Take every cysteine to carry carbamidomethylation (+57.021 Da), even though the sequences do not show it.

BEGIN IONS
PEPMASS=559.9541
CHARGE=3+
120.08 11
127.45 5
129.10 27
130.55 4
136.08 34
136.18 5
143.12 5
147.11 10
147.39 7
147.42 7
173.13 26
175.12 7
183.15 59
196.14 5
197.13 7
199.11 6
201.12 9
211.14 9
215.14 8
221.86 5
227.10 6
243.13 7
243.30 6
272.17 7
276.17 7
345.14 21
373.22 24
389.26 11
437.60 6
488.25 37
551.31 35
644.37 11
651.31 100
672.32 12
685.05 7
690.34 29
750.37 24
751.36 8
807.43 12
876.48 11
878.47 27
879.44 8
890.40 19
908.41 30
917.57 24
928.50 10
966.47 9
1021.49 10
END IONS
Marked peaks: y(1) +R (175.12), y(2) +P (272.17), y(3) +T (373.22), y(4) +D (488.25), y(5) +Y (651.31), y(6) +V (750.37), y(8) +SE (966.47), b(2) +FK (276.17), b(3) +I (389.26), b(8) (928.50), F immonium (120.08), Y immonium (136.08)
Top candidate: FKIPEPSEVYDTPR
Chance of being right: 99%
Molecular formula: C77H116N18O24
Theoretical neutral mass: 1676.8410 Da
Error: -0.3 ppm
Share of listed intensity explained: 36%
Precursor neutral mass: 1676.840 Da
Residues whose order the peaks leave open: F1-K2, P4-P6, S7-E8

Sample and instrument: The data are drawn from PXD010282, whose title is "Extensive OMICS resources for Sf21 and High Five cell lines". Organisms in this study: Spodoptera frugiperda and Trichoplusia ni. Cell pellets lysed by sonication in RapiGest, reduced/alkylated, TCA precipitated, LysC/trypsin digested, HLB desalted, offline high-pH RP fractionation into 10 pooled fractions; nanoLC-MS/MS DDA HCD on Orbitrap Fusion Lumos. Sample details: strain: High Five; material: cells; extract: tryptic peptides, high pH reversed-phase prefractionated; method: MaxQuant Andromeda peak list, HCD FTMS. The protease used was trypsin. Fragments with a clear isotope pattern were recalculated as singly charged ions.